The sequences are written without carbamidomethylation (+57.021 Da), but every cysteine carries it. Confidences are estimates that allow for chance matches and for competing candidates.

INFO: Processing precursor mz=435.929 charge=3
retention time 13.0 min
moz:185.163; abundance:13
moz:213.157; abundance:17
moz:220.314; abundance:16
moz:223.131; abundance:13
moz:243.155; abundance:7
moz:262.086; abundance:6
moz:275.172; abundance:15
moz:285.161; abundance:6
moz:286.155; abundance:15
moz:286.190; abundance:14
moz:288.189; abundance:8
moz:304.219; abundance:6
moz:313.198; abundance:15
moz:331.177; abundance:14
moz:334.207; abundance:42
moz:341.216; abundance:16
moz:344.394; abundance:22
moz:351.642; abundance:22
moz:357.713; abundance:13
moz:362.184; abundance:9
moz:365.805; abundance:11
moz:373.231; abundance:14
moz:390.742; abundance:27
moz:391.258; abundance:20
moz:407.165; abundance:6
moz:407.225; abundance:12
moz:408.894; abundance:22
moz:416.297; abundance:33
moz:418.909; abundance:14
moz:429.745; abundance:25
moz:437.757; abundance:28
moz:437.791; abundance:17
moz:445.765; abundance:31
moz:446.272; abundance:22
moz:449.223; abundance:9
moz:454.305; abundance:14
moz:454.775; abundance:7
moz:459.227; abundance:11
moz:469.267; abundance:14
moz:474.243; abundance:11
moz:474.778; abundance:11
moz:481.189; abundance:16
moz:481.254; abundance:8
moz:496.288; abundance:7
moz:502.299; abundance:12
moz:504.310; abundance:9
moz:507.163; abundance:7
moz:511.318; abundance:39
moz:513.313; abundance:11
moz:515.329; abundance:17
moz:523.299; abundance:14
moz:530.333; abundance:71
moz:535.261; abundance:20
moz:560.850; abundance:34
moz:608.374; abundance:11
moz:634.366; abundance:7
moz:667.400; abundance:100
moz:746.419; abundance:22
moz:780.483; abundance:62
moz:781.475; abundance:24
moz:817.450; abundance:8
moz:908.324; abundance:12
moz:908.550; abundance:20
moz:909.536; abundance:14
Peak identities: 416.30 -> y3 +LKR, 530.33 -> y4 +N, 667.40 -> y5 +H, 334.21 -> y5²⁺, 780.48 -> y6 +L, 390.74 -> y6²⁺, 908.55 -> y7 +Q, 454.78 -> y7²⁺, 511.32 -> y8²⁺ +L, 341.22 -> y8³⁺, 560.85 -> y9²⁺ +V, 285.16 -> b3 +GQV, 286.19 -> y2-NH3, 513.31 -> y4-NH3, 454.31 -> internal VLQL
Suggested sequence: GQVLQLHNLKR - 99%
Formula: C57H100N20O15 | Matched intensity: 42% | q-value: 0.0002 | Observed mass: 1304.765 Da | Stretches of unproven order: G1-Q2, L9-R11

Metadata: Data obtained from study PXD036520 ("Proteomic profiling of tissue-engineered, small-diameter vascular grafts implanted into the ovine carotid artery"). Species sampled: Ovis aries. The proteins were cleaved with trypsin. Mass spectrometer: timsTOF Pro.